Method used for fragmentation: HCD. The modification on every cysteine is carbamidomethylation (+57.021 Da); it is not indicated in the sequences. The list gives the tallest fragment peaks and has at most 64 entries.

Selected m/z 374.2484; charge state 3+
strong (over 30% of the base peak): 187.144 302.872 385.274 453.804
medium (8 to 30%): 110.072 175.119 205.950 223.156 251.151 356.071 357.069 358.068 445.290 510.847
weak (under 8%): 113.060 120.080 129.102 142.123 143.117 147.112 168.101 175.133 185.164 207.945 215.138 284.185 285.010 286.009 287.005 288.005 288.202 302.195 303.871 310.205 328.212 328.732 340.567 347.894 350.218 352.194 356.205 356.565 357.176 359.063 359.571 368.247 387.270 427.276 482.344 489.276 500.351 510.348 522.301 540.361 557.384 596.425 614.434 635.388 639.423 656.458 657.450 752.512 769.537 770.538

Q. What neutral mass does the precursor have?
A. Take the m/z, subtract 1.00728, multiply what remains by 3, and you get 1119.723 Da.

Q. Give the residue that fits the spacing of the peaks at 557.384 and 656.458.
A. The residue matching the gap of 99.074 is valine (V), residue mass 99.068.

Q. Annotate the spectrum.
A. 175.119 = y1; 288.202 = y2; 557.384 = y4; 656.458 = y5; 328.732 = y5++; 769.537 = y6; 385.274 = y6++; 453.804 = y7++; 302.872 = y7+++; 510.348 = y8++; 340.567 = y8+++; 215.138 = b2; 352.194 = b3; 427.276 = y3-NH3; 540.361 = y4-NH3; 639.423 = y5-NH3; 752.512 = y6-NH3; 445.290 = y7-NH3++; 187.144 = a2; 368.247 = parent-H2O+++; 223.156 = internal-LH-CO; 251.151 = internal-LH; 350.218 = internal-HLV; 482.344 = internal-LVLR; 110.072 = immonium H; 510.847 = y8++ isotope

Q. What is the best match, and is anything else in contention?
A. TLHLVLRLR, 0.99